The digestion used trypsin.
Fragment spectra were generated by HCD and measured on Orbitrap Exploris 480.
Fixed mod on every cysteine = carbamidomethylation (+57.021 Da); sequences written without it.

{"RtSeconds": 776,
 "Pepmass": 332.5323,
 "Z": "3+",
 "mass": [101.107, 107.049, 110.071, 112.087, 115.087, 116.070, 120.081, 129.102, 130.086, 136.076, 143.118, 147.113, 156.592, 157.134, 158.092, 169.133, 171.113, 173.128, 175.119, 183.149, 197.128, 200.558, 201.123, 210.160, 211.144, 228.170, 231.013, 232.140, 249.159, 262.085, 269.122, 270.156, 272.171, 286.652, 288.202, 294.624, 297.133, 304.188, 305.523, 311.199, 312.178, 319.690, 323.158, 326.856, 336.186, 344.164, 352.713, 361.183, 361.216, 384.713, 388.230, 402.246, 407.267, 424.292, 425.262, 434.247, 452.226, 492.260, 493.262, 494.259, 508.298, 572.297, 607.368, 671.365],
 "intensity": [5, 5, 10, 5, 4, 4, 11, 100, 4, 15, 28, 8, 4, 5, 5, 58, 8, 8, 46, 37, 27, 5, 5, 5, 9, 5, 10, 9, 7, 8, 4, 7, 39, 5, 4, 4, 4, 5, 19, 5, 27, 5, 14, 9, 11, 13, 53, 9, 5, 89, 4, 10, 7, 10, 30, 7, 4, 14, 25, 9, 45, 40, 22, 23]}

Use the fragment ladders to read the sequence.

Precursor (3+) at m/z 332.5323: neutral mass 994.575 Da.

y ions read from the C-terminal end; the starting point is water plus a proton (19.018):
y1 175.119: +156.101 = R
y2 312.178: +137.059 = H
y3 425.262: +113.084 = L/I
y4 572.297: +147.035 = M(+15.99)
y5 671.365: +99.068 = V
Step from the last y ion to MH+: 324.22 = an unassigned stretch

b ladder from the N-terminus, baseline proton = 1.007:
b2 228.170: +227.163 = a gap that could be K + V
b4 424.292: +196.122 = a gap that could be P + V

Between the cleavages of b 228.170 and y 671.365, by the precursor mass: 97.05 = P

That gives <gap 227.163>PVM[+15.9949]LHR; these steps do not settle the rest. Leu and Ile weigh the same, so both are written L.

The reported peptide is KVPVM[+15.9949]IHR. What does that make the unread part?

KV accounts for the 227.163 gap (calc. 227.163).
Its calculated mass is 994.575 Da, and the precursor gives 994.575.

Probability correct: 99%
Explained peaks:
a1: 101.107
immonium H: 110.071
immonium R-NH3: 112.087
y2^2: 156.592
y1-NH3: 158.092
y1: 175.119
b2-H2O: 210.160
b2-NH3: 211.144
b2: 228.170
y4^2: 286.652
y5-CH4SO^2: 304.188
parent-CH4SO^3: 311.199
y2: 312.178
parent-NH3^3: 326.856
y5^2: 336.186
int. PVM[+15.9949]: 344.164
y6-CH4SO^2: 352.713
y6^2: 384.713
y7-CH4SO^2: 402.246
b4-NH3: 407.267
b4: 424.292
y3: 425.262
y7^2: 434.247
y4-CH4SO: 508.298
y4: 572.297
y5-CH4SO: 607.368
y5: 671.365